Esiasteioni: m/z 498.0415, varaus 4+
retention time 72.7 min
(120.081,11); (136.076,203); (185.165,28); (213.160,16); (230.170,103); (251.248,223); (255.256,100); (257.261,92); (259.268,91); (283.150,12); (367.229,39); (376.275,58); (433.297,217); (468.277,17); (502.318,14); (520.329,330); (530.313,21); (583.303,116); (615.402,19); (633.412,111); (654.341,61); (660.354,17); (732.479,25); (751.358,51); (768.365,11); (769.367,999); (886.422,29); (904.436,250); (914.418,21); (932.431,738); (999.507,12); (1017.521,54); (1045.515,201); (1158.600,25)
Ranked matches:
- (tmt)-HTDADYILVVLSGK(tmt) [99%]
Theoretical neutral mass: 1988.1348 Da; Mass error: +1.0 ppm; Intensity explained: 86%; Measured neutral mass: 1988.137 Da; Termini: one end was not made by the enzyme
Peak identities: 136.08 [immonium Y], 185.17 [int LV-CO], 213.16 [int LV], 230.17 [intact tag], 283.15 [b3-H2O++], 367.23 [b1+], 376.28 [y1+], 433.30 [y2+], 468.28 [b2+], 502.32 [y3-H2O+], 520.33 [y3+], 583.30 [b3+], 615.40 [y4-H2O+], 633.41 [y4+], 654.34 [b4+], 732.48 [y5+], 751.36 [b5-H2O+], 769.37 [b5+], 904.44 [a6+], 914.42 [b6-H2O+], 932.43 [b6+], 1017.52 [a7+], 1045.52 [b7+], 1158.60 [b8+]

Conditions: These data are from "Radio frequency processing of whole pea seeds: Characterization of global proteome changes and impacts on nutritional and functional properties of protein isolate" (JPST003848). Organism: Lathyrus oleraceus subsp. oleraceus. The sample: material: seed protein isolate. Cleavage enzyme: trypsin. The mass spectrometer was Q Exactive.